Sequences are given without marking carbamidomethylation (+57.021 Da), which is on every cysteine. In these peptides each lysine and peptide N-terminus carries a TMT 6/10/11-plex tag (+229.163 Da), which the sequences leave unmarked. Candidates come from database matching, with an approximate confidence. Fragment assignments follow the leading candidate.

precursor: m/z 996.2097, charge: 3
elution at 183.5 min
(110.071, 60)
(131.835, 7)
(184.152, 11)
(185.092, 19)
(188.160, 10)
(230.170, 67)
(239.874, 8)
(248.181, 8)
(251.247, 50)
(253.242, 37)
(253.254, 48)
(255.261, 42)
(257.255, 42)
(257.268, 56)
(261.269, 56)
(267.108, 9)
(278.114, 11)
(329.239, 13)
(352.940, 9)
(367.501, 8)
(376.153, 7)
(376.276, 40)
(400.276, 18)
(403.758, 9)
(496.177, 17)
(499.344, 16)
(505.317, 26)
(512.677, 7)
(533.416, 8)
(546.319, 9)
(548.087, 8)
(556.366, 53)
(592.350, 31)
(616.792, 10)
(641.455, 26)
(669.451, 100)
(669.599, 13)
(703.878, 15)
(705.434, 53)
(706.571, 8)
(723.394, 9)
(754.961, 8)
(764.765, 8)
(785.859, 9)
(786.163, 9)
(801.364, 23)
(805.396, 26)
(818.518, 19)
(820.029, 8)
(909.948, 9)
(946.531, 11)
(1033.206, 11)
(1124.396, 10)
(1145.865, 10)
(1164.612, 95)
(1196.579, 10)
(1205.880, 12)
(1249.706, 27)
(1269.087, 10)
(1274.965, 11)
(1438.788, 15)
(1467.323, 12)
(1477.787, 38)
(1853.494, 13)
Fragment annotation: y1 at 376.276, y2 at 505.317, y3 at 592.350, y4 at 705.434, y5 at 818.518, y10 at 1438.788, b1 at 329.239, b2 at 400.276, b3 at 499.344, b4 at 556.366, b5 at 669.451, b6 2+ at 403.758, b9 at 1164.612, b11 2+ at 703.878, b12 at 1477.787, a5 at 641.455, internal HE at 267.108, internal YN at 278.114, internal HEND at 496.177, Imm-H at 110.071, intact tag at 230.170
Peptide: VAVGIHENDIEAAIETYNLLSEK
Estimated probability: 99%
Close rivals: none found
Modifications: only the fixed ones | Formula: C127[13C]8H218N30[15N]2O43 | Monoisotopic mass: 2985.6065 Da | Error: +0.3 ppm | Backbone bonds with an ion: 15 of 22 | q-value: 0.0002 | Precursor neutral mass: 2985.607 Da

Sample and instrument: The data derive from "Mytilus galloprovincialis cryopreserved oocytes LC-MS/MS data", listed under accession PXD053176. The sample was obtained from Mytilus galloprovincialis. Protein digestion was performed with trypsin. Which instrument? LTQ Orbitrap Elite.